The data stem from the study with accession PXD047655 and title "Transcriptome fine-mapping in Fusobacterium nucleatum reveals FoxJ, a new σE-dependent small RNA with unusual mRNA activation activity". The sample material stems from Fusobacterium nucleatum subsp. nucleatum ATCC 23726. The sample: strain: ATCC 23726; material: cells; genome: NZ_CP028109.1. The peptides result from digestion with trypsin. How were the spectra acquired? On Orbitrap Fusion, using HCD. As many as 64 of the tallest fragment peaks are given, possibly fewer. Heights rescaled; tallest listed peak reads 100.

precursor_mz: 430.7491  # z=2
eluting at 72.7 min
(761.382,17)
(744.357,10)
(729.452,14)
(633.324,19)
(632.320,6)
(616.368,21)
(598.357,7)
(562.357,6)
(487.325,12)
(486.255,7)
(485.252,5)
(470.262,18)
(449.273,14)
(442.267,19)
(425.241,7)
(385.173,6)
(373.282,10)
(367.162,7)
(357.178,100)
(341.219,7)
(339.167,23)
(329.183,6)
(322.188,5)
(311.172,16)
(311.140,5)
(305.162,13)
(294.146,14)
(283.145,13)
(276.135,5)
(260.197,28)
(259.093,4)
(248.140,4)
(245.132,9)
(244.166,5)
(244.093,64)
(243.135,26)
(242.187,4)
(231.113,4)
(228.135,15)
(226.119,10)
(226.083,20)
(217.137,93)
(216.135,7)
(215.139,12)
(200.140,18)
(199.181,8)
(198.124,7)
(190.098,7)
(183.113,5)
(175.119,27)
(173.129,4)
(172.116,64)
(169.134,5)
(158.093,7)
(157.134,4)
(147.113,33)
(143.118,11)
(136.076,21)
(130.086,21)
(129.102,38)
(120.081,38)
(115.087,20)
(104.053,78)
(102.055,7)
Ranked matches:
- MLENLIK [99%]
Elemental formula: C38H69N9O11S
Error: -0.1 ppm
Share of listed intensity explained: 46%
From protein: Galactokinase (galK, Q8RHD0)
Location: 1-7
Species: Fusobacterium nucleatum
Neutral mass: 859.484 Da
Order not shown by the fragments: none
Interpreted peaks:
y1: 147.113
y2: 260.197
y3: 373.282
y4: 487.325
y4 2+: 244.166
y5: 616.368
y6: 729.452
b2: 245.132
y1-H2O: 129.102
y1-NH3: 130.086
y2-H2O: 242.187
y5-H2O: 598.357
a2: 217.137
int. LEN-H2O: 339.167
int. NLI: 341.219
int. LEN: 357.178
int. LENL: 470.262
imm(E): 102.055
imm(M): 104.053